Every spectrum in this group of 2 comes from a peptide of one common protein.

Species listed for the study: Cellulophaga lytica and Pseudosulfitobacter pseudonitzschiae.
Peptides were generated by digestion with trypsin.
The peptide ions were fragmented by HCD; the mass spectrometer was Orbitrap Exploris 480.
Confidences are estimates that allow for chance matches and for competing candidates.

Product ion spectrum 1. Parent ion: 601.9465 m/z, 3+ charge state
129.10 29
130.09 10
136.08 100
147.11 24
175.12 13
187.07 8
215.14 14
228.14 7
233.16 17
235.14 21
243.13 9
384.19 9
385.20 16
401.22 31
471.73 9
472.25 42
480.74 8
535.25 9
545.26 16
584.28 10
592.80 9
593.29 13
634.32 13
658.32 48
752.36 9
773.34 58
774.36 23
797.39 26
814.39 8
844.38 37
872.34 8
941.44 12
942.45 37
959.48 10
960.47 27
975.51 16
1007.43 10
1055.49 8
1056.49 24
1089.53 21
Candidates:
1. YVKNEYYADGEAPER 99%
Interpreted peaks: 136.08 -> Y immonium | 175.12 -> y1 | 187.07 -> int(AD) | 235.14 -> a2 | 384.19 -> y3-NH3 | 401.22 -> y3 | 471.73 -> b7-H2O^2 | 472.25 -> y4 | 535.25 -> int(KNEY) | 634.32 -> b5 | 658.32 -> y6 | 773.34 -> y7 | 797.39 -> b6 | 844.38 -> y8 | 1007.43 -> y9

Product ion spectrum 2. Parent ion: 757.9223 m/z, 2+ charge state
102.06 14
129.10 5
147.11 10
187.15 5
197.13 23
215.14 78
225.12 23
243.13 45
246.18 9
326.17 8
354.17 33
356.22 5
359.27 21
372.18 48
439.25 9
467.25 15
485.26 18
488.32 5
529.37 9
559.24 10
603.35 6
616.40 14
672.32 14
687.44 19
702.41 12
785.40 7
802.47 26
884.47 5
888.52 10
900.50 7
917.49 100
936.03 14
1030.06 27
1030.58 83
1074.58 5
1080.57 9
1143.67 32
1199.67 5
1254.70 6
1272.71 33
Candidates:
1. EIELLDDASGILVK 99%
Interpreted peaks: 102.06 -> a1 | 129.10 -> y1-H2O | 147.11 -> y1 | 215.14 -> a2 | 225.12 -> b2-H2O | 243.13 -> b2 | 246.18 -> y2 | 354.17 -> b3-H2O | 356.22 -> int(IEL) | 359.27 -> y3 | 372.18 -> b3 | 467.25 -> b4-H2O | 485.26 -> b4 | 529.37 -> y5 | 616.40 -> y6 | 687.44 -> y7 | 802.47 -> y8 | 917.49 -> y9 | 1030.58 -> y10 | 1143.67 -> y11 | 1254.70 -> y12-H2O | 1272.71 -> y12
Probably co-isolated: LTGMAFRVPTPDVSVVDLTVR (3+), giving 488.32 -> y4 | 603.35 -> y5 | 702.41 -> y6 | 1074.58 -> b10 | 1199.67 -> y11

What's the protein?
Isoleucine--tRNA ligase (ileS, F0REU4, Cellulophaga lytica).

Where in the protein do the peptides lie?
YVKNEYYADGEAPER (412-426), EIELLDDASGILVK (949-962).

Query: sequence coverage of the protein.
3% of the protein: 29 of 1133 residues.